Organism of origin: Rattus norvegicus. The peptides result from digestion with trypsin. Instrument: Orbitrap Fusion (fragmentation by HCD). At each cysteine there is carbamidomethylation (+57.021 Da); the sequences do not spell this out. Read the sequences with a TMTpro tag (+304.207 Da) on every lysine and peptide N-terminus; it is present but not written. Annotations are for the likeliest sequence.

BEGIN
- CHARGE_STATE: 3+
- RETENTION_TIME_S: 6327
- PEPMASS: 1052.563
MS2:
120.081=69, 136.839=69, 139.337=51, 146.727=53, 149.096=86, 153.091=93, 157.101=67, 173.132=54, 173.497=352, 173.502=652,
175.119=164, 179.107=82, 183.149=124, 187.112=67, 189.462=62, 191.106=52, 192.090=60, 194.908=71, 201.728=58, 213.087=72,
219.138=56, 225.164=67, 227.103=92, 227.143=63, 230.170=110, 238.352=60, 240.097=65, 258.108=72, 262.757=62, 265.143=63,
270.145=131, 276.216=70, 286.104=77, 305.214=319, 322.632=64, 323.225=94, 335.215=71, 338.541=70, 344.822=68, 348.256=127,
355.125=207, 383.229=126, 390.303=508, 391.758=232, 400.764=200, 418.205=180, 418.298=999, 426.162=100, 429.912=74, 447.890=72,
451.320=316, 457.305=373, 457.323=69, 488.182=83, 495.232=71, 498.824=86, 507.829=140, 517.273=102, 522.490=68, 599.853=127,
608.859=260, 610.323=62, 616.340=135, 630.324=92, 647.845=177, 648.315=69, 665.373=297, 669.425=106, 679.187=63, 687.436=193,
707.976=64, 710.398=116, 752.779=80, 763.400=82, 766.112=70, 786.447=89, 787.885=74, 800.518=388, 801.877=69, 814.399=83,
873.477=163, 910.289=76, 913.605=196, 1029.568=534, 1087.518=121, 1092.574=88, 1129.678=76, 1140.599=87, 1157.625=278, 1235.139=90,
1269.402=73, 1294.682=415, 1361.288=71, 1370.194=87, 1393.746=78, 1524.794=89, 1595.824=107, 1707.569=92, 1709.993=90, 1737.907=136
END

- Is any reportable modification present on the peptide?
  Negative.

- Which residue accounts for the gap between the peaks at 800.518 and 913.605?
  Gap 113.087: leucine or isoleucine (L/I), residue mass 113.084.

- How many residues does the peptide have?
  Length: 29 residues.

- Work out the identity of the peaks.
  y1 at 175.12; y4 at 418.21; y5 at 517.27; y6 at 616.34; y8 at 786.45; y9 at 873.48; y11 at 1029.57; y12 at 1157.63; y13 at 1294.68; y13 2+ at 647.85; y14 at 1393.75; y15 at 1524.79; y16 at 1595.82; y18 at 1737.91; y25 2+ at 1235.14; b1 at 418.30; b4 at 687.44; b5 at 800.52; b6 at 913.61; b8 at 1129.68; b19 2+ at 1092.57; y12-NH3 at 1140.60; b4-H2O at 669.43; a1 at 390.30; int. PAT at 270.15; int. PATL at 383.23; intact tag at 305.21

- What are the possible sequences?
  {"IPATLITDSMAAAAMVHQGVSAVVVGADR": "99%"}

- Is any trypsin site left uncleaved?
  None were missed.